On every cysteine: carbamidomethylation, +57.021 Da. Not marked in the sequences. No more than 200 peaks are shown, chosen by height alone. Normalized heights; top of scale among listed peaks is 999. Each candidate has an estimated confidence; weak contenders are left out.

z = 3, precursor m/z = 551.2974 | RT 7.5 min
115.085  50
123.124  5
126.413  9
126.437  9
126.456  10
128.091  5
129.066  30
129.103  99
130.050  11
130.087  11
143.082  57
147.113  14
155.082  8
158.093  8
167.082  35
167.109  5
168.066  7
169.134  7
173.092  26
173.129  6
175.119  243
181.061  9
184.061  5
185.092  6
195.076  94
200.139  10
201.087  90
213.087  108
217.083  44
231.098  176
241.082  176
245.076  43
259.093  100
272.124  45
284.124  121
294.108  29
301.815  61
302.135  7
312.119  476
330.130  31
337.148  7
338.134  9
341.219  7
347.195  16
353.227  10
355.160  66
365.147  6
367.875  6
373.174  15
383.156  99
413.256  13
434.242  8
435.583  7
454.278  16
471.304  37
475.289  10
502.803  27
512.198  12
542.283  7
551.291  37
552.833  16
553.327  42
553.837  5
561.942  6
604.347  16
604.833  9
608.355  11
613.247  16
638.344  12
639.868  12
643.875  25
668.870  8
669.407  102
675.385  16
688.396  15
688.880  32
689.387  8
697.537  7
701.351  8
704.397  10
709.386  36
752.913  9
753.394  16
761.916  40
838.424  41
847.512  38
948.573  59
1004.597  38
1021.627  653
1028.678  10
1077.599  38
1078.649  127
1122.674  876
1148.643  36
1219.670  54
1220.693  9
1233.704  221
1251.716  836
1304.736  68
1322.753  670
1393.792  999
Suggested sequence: EEAAETPVRPTPAKR
Confidence in the match: 99%
Other possibilities: none in contention
PTMs: none; Formula: C70H118N22O24; Backbone bonds with an ion: 10 of 14; Source protein: PH domain-containing protein (SMACR_00211, A0A8S9A1B3); Residues: 324-338; Neutral mass: 1650.870 Da
Annotation: 115.085 = internal AA-28, 143.082 = internal AA, 158.093 = y1-17, 173.092 = internal EA-28, 175.119 = y1, 200.139 = internal AK, 201.087 = internal EA, 231.098 = a2, 241.082 = b2-18, 259.093 = b2, 272.124 = internal EAA, 302.135 = a3, 312.119 = b3-18, 330.130 = b3, 353.227 = internal PVR, 373.174 = internal AAET, 383.156 = b4-18, 413.256 = y7(2+), 454.278 = y4-17, 471.304 = y4, 502.803 = y9-17(2+), 512.198 = b5-18, 553.327 = y10-17(2+), 613.247 = b6-18, 669.407 = y6, 688.396 = y13-18(2+), 688.880 = y13-17(2+), 689.387 = y13-17(2+) 13C, 752.913 = y14-18(2+), 761.916 = y14(2+), 1004.597 = y9-17, 1021.627 = y9, 1122.674 = y10, 1233.704 = y11-18, 1251.716 = y11, 1304.736 = y12-18, 1322.753 = y12, 1393.792 = y13

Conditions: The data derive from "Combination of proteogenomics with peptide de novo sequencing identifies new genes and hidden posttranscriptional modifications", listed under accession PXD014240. The material is from Sordaria macrospora. Recorded for this sample: strain: R19027 (wild type); genotype: wild type; genome: PRJNA391581; material: mycelium; time: 7 days; medium: BMM liquid medium; method: trypsin digestion, pH 8. Digest: trypsin.